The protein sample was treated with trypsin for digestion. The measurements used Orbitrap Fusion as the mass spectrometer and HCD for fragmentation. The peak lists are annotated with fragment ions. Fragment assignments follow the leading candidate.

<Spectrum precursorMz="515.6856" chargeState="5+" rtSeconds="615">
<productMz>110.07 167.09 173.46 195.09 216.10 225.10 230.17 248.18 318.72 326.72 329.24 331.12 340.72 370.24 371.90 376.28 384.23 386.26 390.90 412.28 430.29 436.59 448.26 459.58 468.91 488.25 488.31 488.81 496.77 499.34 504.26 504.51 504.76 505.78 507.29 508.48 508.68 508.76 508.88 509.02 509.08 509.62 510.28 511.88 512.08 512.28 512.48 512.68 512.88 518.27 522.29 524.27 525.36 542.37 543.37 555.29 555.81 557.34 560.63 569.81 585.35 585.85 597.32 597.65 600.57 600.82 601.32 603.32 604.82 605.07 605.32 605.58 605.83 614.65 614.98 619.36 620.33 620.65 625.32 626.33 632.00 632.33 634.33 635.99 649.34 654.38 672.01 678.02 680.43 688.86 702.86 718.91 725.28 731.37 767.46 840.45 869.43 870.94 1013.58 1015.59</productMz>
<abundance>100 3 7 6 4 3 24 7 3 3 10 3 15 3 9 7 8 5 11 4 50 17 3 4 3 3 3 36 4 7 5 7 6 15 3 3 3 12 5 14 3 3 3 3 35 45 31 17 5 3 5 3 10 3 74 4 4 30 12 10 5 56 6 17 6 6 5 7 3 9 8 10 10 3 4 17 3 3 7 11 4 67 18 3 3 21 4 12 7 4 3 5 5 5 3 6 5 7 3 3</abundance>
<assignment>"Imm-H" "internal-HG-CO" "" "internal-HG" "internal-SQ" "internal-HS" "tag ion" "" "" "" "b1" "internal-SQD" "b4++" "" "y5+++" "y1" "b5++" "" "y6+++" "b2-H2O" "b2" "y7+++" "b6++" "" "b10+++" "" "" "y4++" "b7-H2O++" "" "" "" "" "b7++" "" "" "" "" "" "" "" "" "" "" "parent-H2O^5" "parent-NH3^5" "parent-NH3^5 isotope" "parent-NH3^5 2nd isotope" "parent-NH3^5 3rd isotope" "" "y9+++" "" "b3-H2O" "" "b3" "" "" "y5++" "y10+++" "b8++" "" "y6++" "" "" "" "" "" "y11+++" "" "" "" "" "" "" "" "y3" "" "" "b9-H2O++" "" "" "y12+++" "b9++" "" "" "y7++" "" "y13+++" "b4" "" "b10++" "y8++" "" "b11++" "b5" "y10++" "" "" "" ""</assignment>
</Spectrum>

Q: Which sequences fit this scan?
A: (+229.16)-VTIHSQDQEHGHK(+229.16)ENK(+229.16)
Certainty: secure, 99%